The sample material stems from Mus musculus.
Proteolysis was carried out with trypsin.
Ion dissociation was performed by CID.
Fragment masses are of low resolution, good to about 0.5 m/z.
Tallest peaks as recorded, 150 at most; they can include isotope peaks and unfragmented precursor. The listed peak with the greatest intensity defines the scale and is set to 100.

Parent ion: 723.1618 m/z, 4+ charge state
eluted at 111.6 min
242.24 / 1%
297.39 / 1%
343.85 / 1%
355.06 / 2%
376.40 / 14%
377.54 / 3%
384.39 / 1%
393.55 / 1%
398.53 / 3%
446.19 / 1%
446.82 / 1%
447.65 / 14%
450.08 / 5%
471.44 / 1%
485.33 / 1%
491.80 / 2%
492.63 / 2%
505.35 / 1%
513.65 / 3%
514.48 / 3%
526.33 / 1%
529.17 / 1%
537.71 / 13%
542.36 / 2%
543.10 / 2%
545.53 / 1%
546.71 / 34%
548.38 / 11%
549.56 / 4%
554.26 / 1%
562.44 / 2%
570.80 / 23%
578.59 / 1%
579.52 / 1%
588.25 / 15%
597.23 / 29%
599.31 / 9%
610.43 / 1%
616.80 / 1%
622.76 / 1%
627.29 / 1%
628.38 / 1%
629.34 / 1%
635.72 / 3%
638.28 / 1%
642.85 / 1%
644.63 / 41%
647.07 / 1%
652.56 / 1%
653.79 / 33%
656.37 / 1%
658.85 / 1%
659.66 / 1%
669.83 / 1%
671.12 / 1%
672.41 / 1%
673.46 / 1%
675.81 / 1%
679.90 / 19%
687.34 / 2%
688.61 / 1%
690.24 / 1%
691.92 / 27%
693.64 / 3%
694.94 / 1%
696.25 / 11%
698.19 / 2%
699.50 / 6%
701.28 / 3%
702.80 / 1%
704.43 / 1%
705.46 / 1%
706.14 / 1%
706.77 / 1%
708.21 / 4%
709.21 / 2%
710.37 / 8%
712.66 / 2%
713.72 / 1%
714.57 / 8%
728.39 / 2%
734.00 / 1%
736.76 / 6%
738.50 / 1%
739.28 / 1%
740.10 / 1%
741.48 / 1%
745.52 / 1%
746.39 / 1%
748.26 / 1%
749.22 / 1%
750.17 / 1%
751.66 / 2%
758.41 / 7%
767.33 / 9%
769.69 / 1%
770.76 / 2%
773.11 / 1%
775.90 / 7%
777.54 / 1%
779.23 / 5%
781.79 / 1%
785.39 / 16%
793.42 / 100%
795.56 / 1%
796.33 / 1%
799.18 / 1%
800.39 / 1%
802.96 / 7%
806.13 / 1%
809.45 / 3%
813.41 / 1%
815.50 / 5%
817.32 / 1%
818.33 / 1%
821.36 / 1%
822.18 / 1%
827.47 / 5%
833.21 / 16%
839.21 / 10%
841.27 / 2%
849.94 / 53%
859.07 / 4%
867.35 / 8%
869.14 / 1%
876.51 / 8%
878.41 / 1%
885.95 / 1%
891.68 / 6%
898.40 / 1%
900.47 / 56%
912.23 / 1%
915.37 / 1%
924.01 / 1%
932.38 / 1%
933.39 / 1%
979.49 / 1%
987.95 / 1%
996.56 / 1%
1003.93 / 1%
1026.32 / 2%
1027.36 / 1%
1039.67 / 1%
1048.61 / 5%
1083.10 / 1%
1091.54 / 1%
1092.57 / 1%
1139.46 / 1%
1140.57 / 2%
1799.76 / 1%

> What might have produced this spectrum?
(tmt)-IQGSGILQLFANLLTPQASC(cam)TAK(tmt) - confident, 99%

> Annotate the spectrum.
y1 +K(tmt): 376.40
y2 +A: 447.65
y3 +T: 548.38
y5²⁺ +SC(cam): 398.53
y8²⁺ +PQA: 546.71
y10²⁺ +LT: 653.79
y11²⁺ +L: 710.37
b6: 785.39
b9²⁺ +LQL: 570.80
b11²⁺ +FA: 679.90
b12²⁺ +N: 736.76
b13²⁺ +L: 793.42
b14²⁺ +L: 849.94
b15²⁺ +T: 900.47
y9²⁺ or b4-H2O: 597.23
y12²⁺ or b6-H2O: 767.33
y1 iso1: 377.54
y3 iso1: 549.56

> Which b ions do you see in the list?
b6, b9, b11, b12, b13, b14 and b15.

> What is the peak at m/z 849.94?
The peak at m/z 849.94 is the ion b14²⁺, which here means the first 14 residues (IQGSGILQLFANLL), charge 2+.